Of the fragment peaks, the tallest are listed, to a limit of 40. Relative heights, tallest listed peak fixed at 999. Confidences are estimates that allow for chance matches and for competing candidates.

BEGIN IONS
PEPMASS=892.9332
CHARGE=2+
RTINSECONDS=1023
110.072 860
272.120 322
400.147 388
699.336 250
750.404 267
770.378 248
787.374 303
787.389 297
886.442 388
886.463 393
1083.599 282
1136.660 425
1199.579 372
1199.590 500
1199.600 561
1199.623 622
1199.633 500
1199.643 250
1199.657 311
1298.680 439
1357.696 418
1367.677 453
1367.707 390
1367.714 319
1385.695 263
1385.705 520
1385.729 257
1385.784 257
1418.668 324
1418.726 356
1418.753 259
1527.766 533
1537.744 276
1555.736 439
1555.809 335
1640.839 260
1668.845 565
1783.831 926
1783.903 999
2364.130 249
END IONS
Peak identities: y3 (400.147), b7 (787.374), b8 (886.442), b11 (1199.600), b12 (1298.680), b13 (1385.705), b13-H2O (1367.707), a13 (1357.696), Imm-H (110.072)
Best match: RTPEVTCVVVDVSHED
Conf.: 0.90
Chemical formula: C74H121N21O28S; Monoisotopic mass: 1783.8411 Da; Precursor error: +6.0 ppm; Matched intensity: 26%; Backbone bonds with an ion: 5 of 15; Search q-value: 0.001; Observed mass: 1783.852 Da

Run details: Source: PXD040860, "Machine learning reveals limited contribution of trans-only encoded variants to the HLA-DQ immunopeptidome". The sample originates from Homo sapiens. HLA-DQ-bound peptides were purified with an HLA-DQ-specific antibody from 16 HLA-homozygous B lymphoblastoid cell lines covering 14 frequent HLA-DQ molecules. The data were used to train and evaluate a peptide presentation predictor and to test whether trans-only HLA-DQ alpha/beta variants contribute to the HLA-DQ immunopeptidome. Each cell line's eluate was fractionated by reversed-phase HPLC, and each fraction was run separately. The sample: run type: fraction series; strain: IHW09013; material: HLA-homozygous B lymphoblastoid cells; medium: RPMI with 15% fetal bovine serum and sodium pyruvate; extract: HLA-DQ-bound peptides (SPVL3 antibody affinity eluate); fraction: RP-HPLC fraction 21. The analysis was done without digesting the sample with a protease. Spectra from TripleTOF 5600.